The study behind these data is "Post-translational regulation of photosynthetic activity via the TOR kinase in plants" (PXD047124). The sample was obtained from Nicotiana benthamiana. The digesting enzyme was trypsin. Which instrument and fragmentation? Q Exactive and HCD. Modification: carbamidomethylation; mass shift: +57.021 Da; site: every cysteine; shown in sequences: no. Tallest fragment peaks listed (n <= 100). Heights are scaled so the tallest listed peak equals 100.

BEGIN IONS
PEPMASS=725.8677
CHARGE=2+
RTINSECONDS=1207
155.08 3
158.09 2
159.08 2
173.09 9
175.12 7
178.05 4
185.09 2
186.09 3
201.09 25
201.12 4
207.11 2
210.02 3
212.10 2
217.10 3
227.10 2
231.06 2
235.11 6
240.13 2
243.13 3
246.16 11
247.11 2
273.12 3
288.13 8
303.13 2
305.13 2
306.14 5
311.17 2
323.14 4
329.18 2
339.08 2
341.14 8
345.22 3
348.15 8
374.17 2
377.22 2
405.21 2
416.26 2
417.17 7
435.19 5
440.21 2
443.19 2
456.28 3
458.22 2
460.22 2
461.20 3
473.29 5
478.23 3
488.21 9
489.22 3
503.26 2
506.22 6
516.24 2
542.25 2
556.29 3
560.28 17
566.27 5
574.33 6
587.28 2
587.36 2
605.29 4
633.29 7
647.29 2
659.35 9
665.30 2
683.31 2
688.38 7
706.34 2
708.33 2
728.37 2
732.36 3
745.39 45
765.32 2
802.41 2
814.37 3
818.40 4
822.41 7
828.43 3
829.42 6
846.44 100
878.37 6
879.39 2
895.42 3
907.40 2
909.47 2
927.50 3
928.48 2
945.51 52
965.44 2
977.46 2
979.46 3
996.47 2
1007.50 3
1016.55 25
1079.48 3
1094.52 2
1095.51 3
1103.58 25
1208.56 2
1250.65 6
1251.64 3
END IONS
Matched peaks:
y9	846.44
y10	945.51
y8	745.39
y11	1016.55
b2	201.09
y12	1103.58
y2	246.16
a2	173.09
b5-H2O	488.21
int(FSA-H2O)	288.13
b3	348.15
b4-H2O	417.17
y1	175.12
y7	688.38
b5	506.22
int(FS)	235.11
y13	1250.65
y6	574.33
y9-NH3	829.42
y5	473.29
b4	435.19
int(FSA)	306.14
int(VT)	201.12
b6	605.29
y9-H2O	828.43
y3	345.22
int(FS-H2O)	217.10
a5	478.23
int(TGN)	273.12
y10-H2O	927.50
int(FSAV)	405.21
y8-NH3	728.37
b6-H2O	587.28
y10-NH3	928.48
y1-NH3	158.09
int(AVTG)	329.18
y4	416.26
b7	706.34
int(SA)	159.08
int(FS-CO)	207.11
Ranked matches:
  AEFSAVTGNTGAVAR (confidence 0.99)
Mass error: -0.2 ppm
Intensity explained: 69%
Bond coverage: 13 of 14
Precursor neutral mass: 1449.721 Da
Termini: one end was not made by the enzyme